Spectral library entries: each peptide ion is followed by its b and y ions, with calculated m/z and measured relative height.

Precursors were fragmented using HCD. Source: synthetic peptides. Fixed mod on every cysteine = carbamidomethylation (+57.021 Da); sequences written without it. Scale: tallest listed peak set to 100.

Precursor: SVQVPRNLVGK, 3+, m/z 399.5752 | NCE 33
147.11	25	y1
187.11	31	b2
204.13	60	y2
303.20	9	y3
315.17	6	b3
343.72	1	y6 2+
392.25	40	y7 2+
414.23	1	b4
416.29	2	y4
441.78	16	y8 2+
497.30	32	b9 2+
505.81	17	y9 2+
530.33	2	y5
555.34	2	y10 2+
667.39	1	b6
686.43	3	y6
783.48	100	y7
882.55	8	y8
993.58	1	b9

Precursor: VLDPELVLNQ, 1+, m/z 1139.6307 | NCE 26
147.08	2	y1
213.16	3	b2
261.12	7	y2
328.19	5	b3
374.20	6	y3
425.24	1	b4
473.27	7	y4
554.28	39	b5
586.36	6	y5
667.37	88	b6
766.43	100	b7
812.45	20	y7
879.52	35	b8
927.48	2	y8
993.56	9	b9

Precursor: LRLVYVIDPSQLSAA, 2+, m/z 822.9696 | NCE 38
161.09	7	y2
248.12	2	y3
270.19	3	b2
361.21	2	y4
383.28	3	b3
482.34	7	b4
486.80	1	b8 2+
645.41	12	b5
744.48	29	b6
857.56	24	b7
972.59	100	b8
1069.64	1	b9
1156.67	8	b10
1284.73	11	b11

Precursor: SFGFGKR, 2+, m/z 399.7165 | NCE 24
175.12	6	y1
235.11	21	b2
254.16	2	y4 2+
282.67	23	y5 2+
292.13	8	b3
303.21	1	y2
356.20	26	y6 2+
360.24	14	y3
439.20	1	b4
496.22	1	b5
507.30	10	y4
564.33	100	y5
624.31	1	b6
711.39	2	y6

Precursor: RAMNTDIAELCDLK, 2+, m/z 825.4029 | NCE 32
147.11	62	y1
260.20	77	y2
375.22	17	y3
437.22	26	b8 2+
501.74	13	b9 2+
535.25	36	y4
648.34	18	y5
689.30	66	b6
802.39	19	b7
848.42	17	y7
873.42	30	b8
1002.47	76	b9
1115.55	34	b10
1275.58	11	b11
1390.61	100	b12
1503.69	10	b13

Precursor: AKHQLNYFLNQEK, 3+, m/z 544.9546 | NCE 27
147.11	11	y1
200.14	4	b2
276.16	6	y2
289.67	2	b5 2+
316.17	6	y5 2+
346.70	10	b6 2+
389.71	10	y6 2+
404.21	4	y3
428.23	24	b7 2+
465.26	10	b4
471.24	7	y7 2+
501.76	28	b8 2+
518.26	48	y4
528.26	3	y8 2+
558.30	6	b9 2+
578.34	10	b5
615.32	6	b10 2+
631.34	100	y5
679.35	4	b11 2+
692.38	11	b6
717.36	8	y11 2+
743.88	3	b12 2+
778.41	61	y6
781.41	4	y12 2+
855.45	12	b7
941.47	23	y7
1002.52	4	b8
1055.52	6	y8

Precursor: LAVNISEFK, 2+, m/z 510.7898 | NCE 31
147.11	32	y1
185.13	91	b2
284.20	8	b3
294.18	24	y2
398.24	7	b4
418.73	8	y7 2+
423.22	9	y3
454.25	7	y8 2+
510.26	69	y4
511.32	76	b5
623.34	35	y5
737.38	89	y6
836.45	100	y7
907.49	48	y8

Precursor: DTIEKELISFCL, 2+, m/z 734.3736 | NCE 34
132.10	14	y1
217.08	9	b2
292.13	100	y2
330.17	4	b3
439.20	9	y3
459.21	9	b4
526.23	3	y4
587.30	8	b5
639.32	3	y5
716.35	21	b6
829.43	21	b7
942.51	11	b8
1009.54	3	y8
1029.55	5	b9

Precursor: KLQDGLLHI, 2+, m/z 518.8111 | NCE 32
132.10	12	y1
242.19	12	b2
269.16	95	y2
370.24	8	b3
382.24	19	y3
453.26	31	b8 2+
485.27	14	b4
552.35	18	y5
655.38	25	b6
667.38	21	y6
768.46	100	b7
795.44	31	y7
905.52	8	b8
908.52	39	y8

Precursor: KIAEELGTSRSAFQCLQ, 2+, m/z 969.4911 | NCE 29
147.08	79	y1
242.19	14	b2
260.16	31	y2
313.22	13	b3
420.19	21	y3
442.27	10	b4
571.31	19	b5
684.39	18	b6
695.87	10	b13 2+
759.90	25	b14 2+
839.91	65	b15 2+
896.46	100	b16 2+
905.44	24	y16 2+
1096.52	12	y9
1197.57	9	y10
1243.66	13	b12
1254.59	45	y11
1367.67	24	y12
1390.73	13	b13

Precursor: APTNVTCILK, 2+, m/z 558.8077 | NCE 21
147.11	14	y1
169.10	19	b2
260.20	8	y2
270.14	11	b3
373.28	2	y3
384.19	6	b4
474.76	17	y8 2+
483.26	21	b5
523.29	100	y9 2+
533.31	9	y4
584.30	3	b6
634.36	36	y5
733.43	15	y6
744.33	1	b7
847.47	21	y7
857.42	5	b8
948.52	36	y8
970.50	8	b9
1045.57	2	y9

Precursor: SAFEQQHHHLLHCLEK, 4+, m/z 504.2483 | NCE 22
147.11	1	y1
159.08	10	b2
306.14	1	b3
527.27	2	y12 3+
549.27	1	y4
570.28	10	y13 3+
593.81	1	y9 2+
619.31	100	y14 3+
623.29	2	b15 3+
642.98	9	y15 3+
662.34	1	y10 2+
686.33	1	y5
790.40	1	y12 2+